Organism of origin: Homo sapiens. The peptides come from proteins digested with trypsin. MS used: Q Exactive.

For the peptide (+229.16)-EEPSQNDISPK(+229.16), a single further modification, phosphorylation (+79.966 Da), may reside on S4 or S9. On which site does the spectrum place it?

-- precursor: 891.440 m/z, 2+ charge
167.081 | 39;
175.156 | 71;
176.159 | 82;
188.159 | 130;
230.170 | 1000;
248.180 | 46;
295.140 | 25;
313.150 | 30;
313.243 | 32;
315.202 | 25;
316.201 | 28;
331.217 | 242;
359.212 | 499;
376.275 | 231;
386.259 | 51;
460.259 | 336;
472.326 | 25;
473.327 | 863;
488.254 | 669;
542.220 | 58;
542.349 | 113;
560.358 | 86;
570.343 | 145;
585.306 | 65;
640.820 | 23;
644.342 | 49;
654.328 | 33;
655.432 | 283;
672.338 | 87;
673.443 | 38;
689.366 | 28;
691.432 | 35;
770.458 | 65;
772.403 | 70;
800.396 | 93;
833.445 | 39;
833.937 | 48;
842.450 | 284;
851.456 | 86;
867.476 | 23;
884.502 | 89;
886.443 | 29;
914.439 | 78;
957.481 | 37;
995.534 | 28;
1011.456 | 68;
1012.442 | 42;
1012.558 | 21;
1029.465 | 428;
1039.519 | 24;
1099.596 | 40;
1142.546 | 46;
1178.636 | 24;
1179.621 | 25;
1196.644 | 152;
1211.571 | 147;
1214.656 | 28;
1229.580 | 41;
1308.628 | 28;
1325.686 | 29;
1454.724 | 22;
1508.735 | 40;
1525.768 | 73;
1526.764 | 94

The modification resides on S9; written in full, (+229.16)-EEPSQNDIS(+79.97)PK(+229.16). Checked against b4 at 672.338, b5 at 800.396 and b7 at 1029.465: S9 fits, no fit for S4.

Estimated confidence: secure
Fragment assignments: 230.17 -> cleaved tag, 295.14 -> int(PSQ-18), 313.15 -> int(PSQ), 331.22 -> a1, 359.21 -> b1, 376.28 -> y1, 460.26 -> a2, 473.33 -> y2, 488.25 -> b2, 542.22 -> int(PSQND), 542.35 -> y3-98, 585.31 -> b3, 644.34 -> a4, 654.33 -> b4-18, 655.43 -> y4-98, 672.34 -> b4, 770.46 -> y5-98, 772.40 -> a5, 800.40 -> b5, 842.45 -> p-98(2+), 884.50 -> y6-98, 886.44 -> a6, 914.44 -> b6, 1011.46 -> b7-18, 1012.44 -> b7-17, 1012.56 -> y7-98, 1029.47 -> b7, 1099.60 -> y8-98, 1142.55 -> b8, 1196.64 -> y9-98, 1211.57 -> b9-98, 1308.63 -> b10-98, 1325.69 -> y10-98